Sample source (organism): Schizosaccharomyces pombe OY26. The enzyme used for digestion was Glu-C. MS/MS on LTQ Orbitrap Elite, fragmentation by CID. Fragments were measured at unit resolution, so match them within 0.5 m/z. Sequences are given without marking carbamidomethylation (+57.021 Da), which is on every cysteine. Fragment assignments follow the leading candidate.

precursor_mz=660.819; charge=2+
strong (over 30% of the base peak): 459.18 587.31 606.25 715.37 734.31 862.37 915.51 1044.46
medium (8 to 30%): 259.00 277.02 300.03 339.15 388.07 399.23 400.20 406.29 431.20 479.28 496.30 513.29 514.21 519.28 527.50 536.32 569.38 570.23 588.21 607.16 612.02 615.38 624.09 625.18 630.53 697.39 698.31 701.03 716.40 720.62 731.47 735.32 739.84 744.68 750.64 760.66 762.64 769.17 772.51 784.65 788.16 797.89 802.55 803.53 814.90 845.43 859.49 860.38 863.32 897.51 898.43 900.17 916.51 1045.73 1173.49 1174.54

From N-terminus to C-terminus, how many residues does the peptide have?
Peptide length = 11 residues.

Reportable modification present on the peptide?
Modifications to report: none.

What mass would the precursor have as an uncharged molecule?
Subtract 1.00728 from the m/z and multiply the result by 2: 1319.623 Da.

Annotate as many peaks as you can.
y2 +EE at 277.02, y4 +LE at 519.28, y5 +S at 606.25, y6 +Q at 734.31, y7 +Q at 862.37, b4 at 459.18, b5 +Q at 587.31, b6 +Q at 715.37, b8 +SL at 915.51, b9 +E at 1044.46, b5-H2O at 569.38, b6-H2O at 697.39, b8-H2O at 897.51, b8-NH3 at 898.43, a4 at 431.20, y10 or b10 at 1173.49, y5 isotope at 607.16, b6 isotope at 716.40, y6 isotope at 735.32, y7 isotope at 863.32, b8 isotope at 916.51

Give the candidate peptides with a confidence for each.
FTPLQQSLEEE (secure)